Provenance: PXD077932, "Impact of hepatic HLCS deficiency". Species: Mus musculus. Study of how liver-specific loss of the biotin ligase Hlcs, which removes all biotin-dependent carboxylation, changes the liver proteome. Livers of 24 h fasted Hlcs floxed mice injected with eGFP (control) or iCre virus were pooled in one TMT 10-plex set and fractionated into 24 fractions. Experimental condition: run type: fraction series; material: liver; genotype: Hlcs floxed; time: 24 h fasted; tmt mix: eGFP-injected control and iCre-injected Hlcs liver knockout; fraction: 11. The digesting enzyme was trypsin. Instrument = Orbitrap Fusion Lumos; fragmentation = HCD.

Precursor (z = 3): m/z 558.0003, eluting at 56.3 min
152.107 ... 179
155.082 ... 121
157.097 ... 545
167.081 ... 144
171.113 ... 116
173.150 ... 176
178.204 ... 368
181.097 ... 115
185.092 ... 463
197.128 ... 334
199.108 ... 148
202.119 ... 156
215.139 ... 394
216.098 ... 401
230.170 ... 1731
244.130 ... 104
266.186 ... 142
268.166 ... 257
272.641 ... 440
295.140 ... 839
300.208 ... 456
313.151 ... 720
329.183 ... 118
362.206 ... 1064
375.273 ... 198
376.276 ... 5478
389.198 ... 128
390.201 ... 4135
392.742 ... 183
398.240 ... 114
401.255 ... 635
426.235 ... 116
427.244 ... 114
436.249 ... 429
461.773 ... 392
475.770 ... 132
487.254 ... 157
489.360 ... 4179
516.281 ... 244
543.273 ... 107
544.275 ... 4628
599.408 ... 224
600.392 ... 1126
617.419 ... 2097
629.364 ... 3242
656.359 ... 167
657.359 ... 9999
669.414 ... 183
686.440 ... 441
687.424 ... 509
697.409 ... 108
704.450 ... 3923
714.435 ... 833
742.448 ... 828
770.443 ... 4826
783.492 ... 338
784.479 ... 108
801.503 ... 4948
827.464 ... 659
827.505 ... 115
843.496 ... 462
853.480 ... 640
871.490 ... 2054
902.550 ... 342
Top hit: (+229.16)-C(+57.02)PGLLTPSQIK(+229.16)
Conf.: almost certain
Other candidates: nothing close
Modified residues: a TMT 6/10/11-plex tag on the N-terminus, carbamidomethylation on C1 and a TMT 6/10/11-plex tag on K11
Elemental formula: C69[13C]8H132N16[15N]2O20S
Intensity explained: 92%
Fragment annotation: {"internal-PG": 155.082, "internal-PS-CO": 157.097, "internal-PS-H2O": 167.081, "internal-GL": 171.113, "internal-TP-H2O": 181.097, "internal-PS": 185.092, "internal-LT-H2O": 197.128, "internal-TP": 199.108, "internal-LT": 215.139, "internal-SQ": 216.098, "tag ion": 230.170, "internal-PGL": 268.166, "internal-PSQ-H2O": 295.140, "internal-PSQ": 313.151, "internal-SQI": 329.183, "a1": 362.206, "y1": 376.276, "b1": 390.201, "y5-NH3++": 392.742, "y5++": 401.255, "internal-PSQI": 426.235, "b2": 487.254, "y2": 489.360, "a3": 516.281, "b3": 544.275, "y3-H2O": 599.408, "y3-NH3": 600.392, "y3": 617.419, "a4": 629.364, "b4": 657.359, "y4-H2O": 686.440, "y4-NH3": 687.424, "y4": 704.450, "a5": 742.448, "b5": 770.443, "y5-H2O": 783.492, "y5-NH3": 784.479, "y5": 801.503, "a6": 843.496, "b6-H2O": 853.480, "b6": 871.490, "y6": 902.550}